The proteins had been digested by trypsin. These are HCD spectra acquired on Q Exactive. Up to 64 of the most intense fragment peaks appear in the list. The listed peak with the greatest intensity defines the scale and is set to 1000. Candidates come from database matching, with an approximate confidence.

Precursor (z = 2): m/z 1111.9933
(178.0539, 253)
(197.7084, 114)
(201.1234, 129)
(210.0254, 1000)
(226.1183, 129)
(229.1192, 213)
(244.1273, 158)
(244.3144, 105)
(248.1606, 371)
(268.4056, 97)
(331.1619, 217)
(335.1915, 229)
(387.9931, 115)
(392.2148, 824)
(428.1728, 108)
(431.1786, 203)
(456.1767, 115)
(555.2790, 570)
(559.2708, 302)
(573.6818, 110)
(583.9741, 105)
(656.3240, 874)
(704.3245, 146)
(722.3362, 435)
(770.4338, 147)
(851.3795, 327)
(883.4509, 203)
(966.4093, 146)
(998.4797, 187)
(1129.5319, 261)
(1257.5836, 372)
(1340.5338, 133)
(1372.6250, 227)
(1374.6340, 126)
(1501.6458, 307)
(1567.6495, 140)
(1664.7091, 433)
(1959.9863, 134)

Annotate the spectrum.
248.1606 = y2 +TK; 335.1915 = y3 +S; 392.2148 = y4 +G; 555.2790 = y5 +Y; 656.3240 = y6 +T; 883.4509 = y8 +NI; 998.4797 = y9 +D; 1129.5319 = y10 +M; 1257.5836 = y11 +Q; 1372.6250 = y12 +D; 1501.6458 = y13 +E; 1664.7091 = y14 +Y; 229.1192 = b2 +LD; 431.1786 = b4 +SD; 559.2708 = b5 +K; 722.3362 = b6 +Y; 851.3795 = b7 +E; 966.4093 = b8 +D; 1340.5338 = b11 +QMD; 1567.6495 = b13 +NI; 704.3245 = b6-H2O; 201.1234 = a2; 244.1273 = internal DK; 331.1619 = internal SDK

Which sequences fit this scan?
LDSDKYEDQMDNITYGSTK (0.99)

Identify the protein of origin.
Uncharacterized protein (LtaPh_2706400, A0A640KK59, Leishmania tarentolae), residues 764 to 782.